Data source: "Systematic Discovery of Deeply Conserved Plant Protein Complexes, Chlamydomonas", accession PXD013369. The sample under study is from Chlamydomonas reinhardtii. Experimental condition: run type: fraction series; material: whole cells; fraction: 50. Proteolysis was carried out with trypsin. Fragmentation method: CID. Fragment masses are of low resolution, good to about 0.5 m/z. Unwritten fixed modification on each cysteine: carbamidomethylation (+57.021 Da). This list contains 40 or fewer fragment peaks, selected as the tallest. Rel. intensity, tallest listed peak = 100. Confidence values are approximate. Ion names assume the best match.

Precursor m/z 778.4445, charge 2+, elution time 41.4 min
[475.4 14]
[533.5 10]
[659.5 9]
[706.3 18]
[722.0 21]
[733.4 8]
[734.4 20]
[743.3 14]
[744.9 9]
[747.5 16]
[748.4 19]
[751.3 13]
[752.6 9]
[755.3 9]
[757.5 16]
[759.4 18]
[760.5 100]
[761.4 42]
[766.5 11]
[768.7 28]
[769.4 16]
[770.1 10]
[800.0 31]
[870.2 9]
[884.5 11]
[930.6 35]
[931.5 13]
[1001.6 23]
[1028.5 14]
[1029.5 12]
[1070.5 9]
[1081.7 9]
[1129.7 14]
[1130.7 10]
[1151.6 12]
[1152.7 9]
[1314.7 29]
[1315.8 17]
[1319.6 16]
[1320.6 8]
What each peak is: 475.4 = y_5, 659.5 = y_7 +AI, 760.5 = y_8 +T, 930.6 = y_10 +GI, 1001.6 = y_11 +A, 1129.7 = y_12 +Q, 1314.7 = y_14 +GQ, 722.0 = y_15++ +Q, 1081.7 = b_11, 769.4 = parent-H2O++, 761.4 = y_8 13C, 931.5 = y_10 13C, 1130.7 = y_12 13C, 1315.8 = y_14 13C
Suggested sequence: IQGQQAGITAIALSGK (0.99)
PTMs: none; Chemical formula: C67H118N20O22; Mass error: +1.0 ppm; Intensity explained: 49%; Bond coverage: 8 of 15; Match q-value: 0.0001; Protein match: RRM domain-containing protein (CHLRE_02g095101v5, A0A2K3E1R0); Residues: 54-69; Taxon: Chlamydomonas reinhardtii; Observed mass: 1554.874 Da